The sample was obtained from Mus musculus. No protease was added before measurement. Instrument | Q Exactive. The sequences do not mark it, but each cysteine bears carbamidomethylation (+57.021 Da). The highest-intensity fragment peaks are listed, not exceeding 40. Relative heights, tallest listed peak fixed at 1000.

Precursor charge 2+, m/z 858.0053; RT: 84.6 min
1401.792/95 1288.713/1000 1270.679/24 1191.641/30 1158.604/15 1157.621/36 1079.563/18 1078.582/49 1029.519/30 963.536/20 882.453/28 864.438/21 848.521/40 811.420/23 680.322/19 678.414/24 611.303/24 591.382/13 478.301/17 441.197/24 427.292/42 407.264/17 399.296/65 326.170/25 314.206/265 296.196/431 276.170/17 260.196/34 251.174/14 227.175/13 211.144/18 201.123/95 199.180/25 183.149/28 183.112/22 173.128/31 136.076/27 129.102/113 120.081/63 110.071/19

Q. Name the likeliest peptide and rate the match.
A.
1) ISLLPLDDGLSLAFKI - firm, 99%

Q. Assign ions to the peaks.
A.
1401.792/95 [y13] 1288.713/1000 [y12] 1270.679/24 [n/a] 1191.641/30 [n/a] 1158.604/15 [n/a] 1157.621/36 [n/a] 1079.563/18 [n/a] 1078.582/49 [y10] 1029.519/30 [n/a] 963.536/20 [y9] 882.453/28 [n/a] 864.438/21 [n/a] 848.521/40 [y8] 811.420/23 [n/a] 680.322/19 [n/a] 678.414/24 [y6] 611.303/24 [internal PLDDGL] 591.382/13 [y5] 478.301/17 [y4] 441.197/24 [internal PLDD] 427.292/42 [b4] 407.264/17 [y3] 399.296/65 [a4] 326.170/25 [internal PLD] 314.206/265 [b3] 296.196/431 [b3-H2O] 276.170/17 [internal FK] 260.196/34 [y2] 251.174/14 [n/a] 227.175/13 [internal LL] 211.144/18 [internal LP] 201.123/95 [b2] 199.180/25 [internal LL-CO] 183.149/28 [internal LP-CO] 183.112/22 [b2-H2O] 173.128/31 [a2] 136.076/27 [n/a] 129.102/113 [n/a] 120.081/63 [F immonium] 110.071/19 [n/a]